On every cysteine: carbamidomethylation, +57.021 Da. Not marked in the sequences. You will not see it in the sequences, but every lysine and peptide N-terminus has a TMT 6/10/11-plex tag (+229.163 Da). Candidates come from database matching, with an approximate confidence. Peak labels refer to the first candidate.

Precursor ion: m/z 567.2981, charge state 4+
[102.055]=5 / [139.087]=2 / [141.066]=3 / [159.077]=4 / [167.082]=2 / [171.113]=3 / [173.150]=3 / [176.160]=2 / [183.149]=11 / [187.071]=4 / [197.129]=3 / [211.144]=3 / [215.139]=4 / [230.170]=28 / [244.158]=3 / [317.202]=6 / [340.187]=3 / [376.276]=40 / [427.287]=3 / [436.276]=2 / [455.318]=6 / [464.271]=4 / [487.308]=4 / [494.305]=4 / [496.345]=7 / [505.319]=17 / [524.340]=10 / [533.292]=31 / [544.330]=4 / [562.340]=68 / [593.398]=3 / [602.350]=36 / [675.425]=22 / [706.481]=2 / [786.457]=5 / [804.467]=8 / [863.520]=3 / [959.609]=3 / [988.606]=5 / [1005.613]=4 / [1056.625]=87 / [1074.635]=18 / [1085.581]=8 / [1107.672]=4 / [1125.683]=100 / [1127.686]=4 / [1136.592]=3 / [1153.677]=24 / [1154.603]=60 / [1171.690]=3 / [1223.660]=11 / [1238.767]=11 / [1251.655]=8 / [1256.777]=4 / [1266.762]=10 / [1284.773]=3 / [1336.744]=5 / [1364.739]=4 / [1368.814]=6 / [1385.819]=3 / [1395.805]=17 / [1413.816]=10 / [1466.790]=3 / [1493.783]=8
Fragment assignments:
m/z 102.055: E immonium
m/z 230.170: whole tag
m/z 244.158: y2-H2O++
m/z 317.202: b1
m/z 340.187: internal PLE
m/z 376.276: y1
m/z 436.276: a2
m/z 464.271: b2
m/z 487.308: y2-H2O
m/z 494.305: b5-H3PO4++
m/z 505.319: y2
m/z 533.292: b3-H3PO4
m/z 544.330: y3-H2O
m/z 562.340: y3
m/z 675.425: y4
m/z 786.457: y5-H2O
m/z 804.467: y5
m/z 1085.581: b5
m/z 1154.603: b6-H3PO4
m/z 1251.655: b7-H3PO4
m/z 1364.739: b8-H3PO4
m/z 1493.783: b9-H3PO4
Matches:
* SFS[+79.9663]PKS[+79.9663]PLELGEK [99%]
Chemical formula: C88[13C]12H165N18[15N]3O33P2
Monoisotopic mass: 2265.1668 Da
Precursor error: -1.5 ppm
Share of listed intensity explained: 43%
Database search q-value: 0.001
Source protein: NGFI-A-binding protein 2 (NAB2, Q15742)
Location: 157-169
Organism: Homo sapiens
Residues the ladder does not order: S3-K5, S6-L8

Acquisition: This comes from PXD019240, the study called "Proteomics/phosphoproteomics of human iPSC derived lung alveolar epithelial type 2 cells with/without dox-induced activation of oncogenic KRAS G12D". The sample was prepared from Homo sapiens. Experimental condition: strain: iPSC line with NKX2-1 GFP and SFTPC tdTomato reporters; material: iPSC-derived alveolar epithelial type 2 cells; genotype: doxycycline-inducible KRAS G12D in AAVS1; extract: phosphopeptide enrichment; tmt mix: doxycycline vs vehicle. Protease for the digest: trypsin. MS/MS acquired on Q Exactive HF-X. Note that fragments of known charge are reported as if singly charged.